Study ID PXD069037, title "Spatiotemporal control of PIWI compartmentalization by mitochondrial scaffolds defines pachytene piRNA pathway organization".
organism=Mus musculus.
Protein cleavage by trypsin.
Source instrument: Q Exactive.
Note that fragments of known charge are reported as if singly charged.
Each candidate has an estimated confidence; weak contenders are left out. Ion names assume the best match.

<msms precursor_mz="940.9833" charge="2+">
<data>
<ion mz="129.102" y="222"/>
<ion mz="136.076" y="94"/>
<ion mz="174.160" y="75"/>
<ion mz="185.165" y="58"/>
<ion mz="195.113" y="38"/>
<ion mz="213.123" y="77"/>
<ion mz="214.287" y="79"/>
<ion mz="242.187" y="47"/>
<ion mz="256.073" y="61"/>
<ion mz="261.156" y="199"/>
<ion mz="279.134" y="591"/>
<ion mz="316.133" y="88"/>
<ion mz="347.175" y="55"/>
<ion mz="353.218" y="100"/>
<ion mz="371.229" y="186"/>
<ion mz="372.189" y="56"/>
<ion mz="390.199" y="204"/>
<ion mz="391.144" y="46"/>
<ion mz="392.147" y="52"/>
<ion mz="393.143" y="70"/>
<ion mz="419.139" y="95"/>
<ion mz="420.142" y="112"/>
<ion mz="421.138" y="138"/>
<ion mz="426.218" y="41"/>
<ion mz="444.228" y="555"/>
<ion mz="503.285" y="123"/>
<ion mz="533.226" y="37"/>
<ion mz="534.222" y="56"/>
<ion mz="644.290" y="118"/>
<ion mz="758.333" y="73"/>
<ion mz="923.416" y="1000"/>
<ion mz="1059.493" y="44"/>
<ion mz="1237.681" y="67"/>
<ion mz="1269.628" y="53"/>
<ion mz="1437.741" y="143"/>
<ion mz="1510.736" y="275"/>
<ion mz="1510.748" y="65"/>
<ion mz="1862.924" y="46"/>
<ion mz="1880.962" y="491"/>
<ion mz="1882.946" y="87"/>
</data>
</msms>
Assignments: 347.175: y_3+ +PCK; 444.228: y_4+ +P; 644.290: y_6+ +PC; 758.333: y_7+ +N; 1059.493: y_10+ +STI; 1269.628: y_12+ +PI; 1510.736: y_15+ +PSG; 242.187: b_2+ +KL; 371.229: b_3+ +E; 1237.681: b_12+; 1437.741: b_14+ +PC; 129.102: y_1-H2O+; 426.218: y_4-H2O+; 353.218: b_3-H2O+; 1880.962: parent+
Proposed sequence: KLEPSGPISTINPCPPCK
Reliability: strong, 90%
Calculated mass: 1879.9536 Da
Share of listed intensity explained: 41%
Bonds covered: 8 of 17
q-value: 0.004
Neutral mass: 1879.952 Da